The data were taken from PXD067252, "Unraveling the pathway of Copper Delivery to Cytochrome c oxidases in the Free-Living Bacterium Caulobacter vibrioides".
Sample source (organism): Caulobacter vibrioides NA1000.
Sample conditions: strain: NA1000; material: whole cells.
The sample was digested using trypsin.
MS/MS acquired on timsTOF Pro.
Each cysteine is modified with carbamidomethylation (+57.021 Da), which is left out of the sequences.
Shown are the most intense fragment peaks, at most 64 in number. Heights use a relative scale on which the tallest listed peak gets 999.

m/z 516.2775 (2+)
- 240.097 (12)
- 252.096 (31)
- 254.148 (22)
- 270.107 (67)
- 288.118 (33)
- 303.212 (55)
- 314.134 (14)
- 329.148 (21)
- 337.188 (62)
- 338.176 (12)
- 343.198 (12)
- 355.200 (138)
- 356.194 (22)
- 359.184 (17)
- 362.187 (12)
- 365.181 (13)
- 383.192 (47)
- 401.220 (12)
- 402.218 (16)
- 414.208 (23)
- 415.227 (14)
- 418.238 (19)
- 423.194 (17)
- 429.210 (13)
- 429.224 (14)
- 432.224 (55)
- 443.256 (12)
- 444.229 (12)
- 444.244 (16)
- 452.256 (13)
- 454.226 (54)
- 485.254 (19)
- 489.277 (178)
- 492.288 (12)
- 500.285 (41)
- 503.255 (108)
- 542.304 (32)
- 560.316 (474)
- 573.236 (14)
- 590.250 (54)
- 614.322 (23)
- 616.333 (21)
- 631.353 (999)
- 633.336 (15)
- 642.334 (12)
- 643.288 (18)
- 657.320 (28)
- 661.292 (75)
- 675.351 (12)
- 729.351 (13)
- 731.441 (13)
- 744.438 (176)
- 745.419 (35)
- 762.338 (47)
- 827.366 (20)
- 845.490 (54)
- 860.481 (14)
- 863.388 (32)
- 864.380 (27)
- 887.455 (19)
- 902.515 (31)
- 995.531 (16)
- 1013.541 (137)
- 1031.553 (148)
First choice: EGTIAAADRK
Posterior probability: 99%
Runners-up: -
PTMs: none
Formula: C42H74N14O16
Calculated mass: 1030.5407 Da
Backbone bonds with an ion: 8 of 9
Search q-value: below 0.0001
Protein match: Pentapeptide repeat protein (CCNA_02343, A0A0H3C8U2)
Taxon: Caulobacter vibrioides
Precursor neutral mass: 1030.540 Da
Order not fixed by the main ion series: R9-K10
Labelled peaks: 270.11 -> b3-H2O, 288.12 -> b3, 303.21 -> y2, 329.15 -> AAAD internal, 343.20 -> GTIA internal, 383.19 -> b4-H2O, 401.22 -> y3-NH3, 414.21 -> AADR internal, 418.24 -> y3, 454.23 -> b5-H2O, 489.28 -> y4, 542.30 -> y5-H2O, 560.32 -> y5, 614.32 -> b7, 631.35 -> y6, 729.35 -> b8, 744.44 -> y7, 845.49 -> y8, 902.52 -> y9, 1031.55 -> parent